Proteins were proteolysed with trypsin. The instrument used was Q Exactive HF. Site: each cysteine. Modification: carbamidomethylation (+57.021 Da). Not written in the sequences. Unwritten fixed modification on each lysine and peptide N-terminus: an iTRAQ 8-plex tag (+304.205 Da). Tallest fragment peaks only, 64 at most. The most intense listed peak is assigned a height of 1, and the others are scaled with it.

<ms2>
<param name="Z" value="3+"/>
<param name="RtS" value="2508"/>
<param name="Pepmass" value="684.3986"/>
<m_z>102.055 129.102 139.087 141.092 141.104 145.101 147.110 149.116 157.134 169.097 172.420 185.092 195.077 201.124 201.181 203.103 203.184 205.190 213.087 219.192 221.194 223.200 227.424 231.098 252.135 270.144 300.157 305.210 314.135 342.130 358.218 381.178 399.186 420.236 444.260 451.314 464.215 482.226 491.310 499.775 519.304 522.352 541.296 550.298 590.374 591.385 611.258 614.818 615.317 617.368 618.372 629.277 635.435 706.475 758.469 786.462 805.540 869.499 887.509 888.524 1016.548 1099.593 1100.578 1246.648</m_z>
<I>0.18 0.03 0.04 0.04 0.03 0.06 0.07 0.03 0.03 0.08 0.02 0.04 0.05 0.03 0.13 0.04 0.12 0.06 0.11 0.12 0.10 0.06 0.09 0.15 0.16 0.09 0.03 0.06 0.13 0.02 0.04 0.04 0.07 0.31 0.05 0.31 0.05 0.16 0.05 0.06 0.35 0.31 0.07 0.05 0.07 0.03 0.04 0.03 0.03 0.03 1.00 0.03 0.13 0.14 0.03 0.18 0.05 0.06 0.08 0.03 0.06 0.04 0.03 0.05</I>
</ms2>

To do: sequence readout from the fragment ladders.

For the precursor at m/z 684.3986 in charge state 3+, the neutral mass is 2050.174 Da.

y ladder from the C-terminus, baseline water + proton = 19.018:
y1 451.314: +432.296 = K(+304.21)
y2 522.352: +71.038 = A
y3 635.435: +113.083 = L/I
y4 706.475: +71.040 = A
y5 805.540: +99.065 = V
Taking the last y ion from MH+ leaves 1245.64 = a gap, left open

b-ion ladder, read starting at the N-terminus, from a single proton (1.007):
b1 420.236: +419.229 = D with the terminal +304.21
b2 519.304: +99.068 = V
b3 618.372: +99.068 = V
b5 786.462: +168.090 = tentatively A + P, order unknown
b6 887.509: +101.047 = T
b7 1016.548: +129.039 = E
b9 1246.648: +230.100 = tentatively E + T, or M + V, order unknown

These singly charged ions give only part of the sequence: DVV[168.090 Da]TE[230.100 Da]VALAK. L is written for L/I.

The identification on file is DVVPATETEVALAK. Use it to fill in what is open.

168.090: PA, 168.090 by calculation
230.100: TE, 230.090 by calculation
Peptide mass: 2050.177 Da (calculated).

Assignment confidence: firm
Annotated peaks: 451.314 (y1) | 522.352 (y2) | 635.435 (y3) | 706.475 (y4) | 805.540 (y5) | 420.236 (b1) | 519.304 (b2) | 618.372 (b3) | 786.462 (b5) | 887.509 (b6) | 1016.548 (b7) | 1246.648 (b9) | 869.499 (b6-H2O) | 1099.593 (b8-H2O) | 491.310 (a2) | 590.374 (a3) | 758.469 (a5) | 169.097 (PA internal) | 203.103 (TE-CO internal) | 213.087 (TE-H2O internal) | 231.098 (TE internal) | 252.135 (PAT-H2O internal) | 270.144 (PAT internal) | 399.186 (PATE internal) | 629.277 (PATETE internal) | 102.055 (immonium E) | 305.210 (intact tag)